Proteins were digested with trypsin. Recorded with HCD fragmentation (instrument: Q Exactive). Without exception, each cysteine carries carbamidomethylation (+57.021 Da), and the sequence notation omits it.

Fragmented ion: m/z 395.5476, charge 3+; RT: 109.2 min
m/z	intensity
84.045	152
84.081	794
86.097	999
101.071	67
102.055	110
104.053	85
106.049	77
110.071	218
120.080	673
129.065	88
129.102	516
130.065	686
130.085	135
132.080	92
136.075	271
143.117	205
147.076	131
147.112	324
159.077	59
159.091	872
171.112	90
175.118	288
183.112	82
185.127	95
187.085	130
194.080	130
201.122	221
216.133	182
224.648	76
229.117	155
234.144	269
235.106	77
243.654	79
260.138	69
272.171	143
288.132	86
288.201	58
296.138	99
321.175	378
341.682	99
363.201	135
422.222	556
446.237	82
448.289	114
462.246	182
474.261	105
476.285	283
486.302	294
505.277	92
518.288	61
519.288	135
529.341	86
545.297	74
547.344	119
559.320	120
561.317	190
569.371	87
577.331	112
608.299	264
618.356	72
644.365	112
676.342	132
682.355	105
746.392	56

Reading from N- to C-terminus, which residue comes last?
The residue is lysine (K).

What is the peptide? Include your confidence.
{"KYAITWTSSK": 0.99}

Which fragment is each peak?
84.081 immonium K-NH3; 86.097 immonium L/I; 129.102 y1-H2O; 130.085 y1-NH3; 136.075 immonium Y; 147.112 y1; 159.091 immonium W; 216.133 y2-H2O; 234.144 y2; 296.138 y5-NH3 2+; 321.175 y3; 363.201 b3; 422.222 y4; 448.289 a4; 476.285 b4; 559.320 b5-H2O; 577.331 b5; 608.299 y5

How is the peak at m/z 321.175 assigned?
The peak at m/z 321.175 is y3: the last 3 residues (SSK), charge 1+.

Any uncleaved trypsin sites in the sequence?
The missed-cleavage count is 1, with no cut after K1.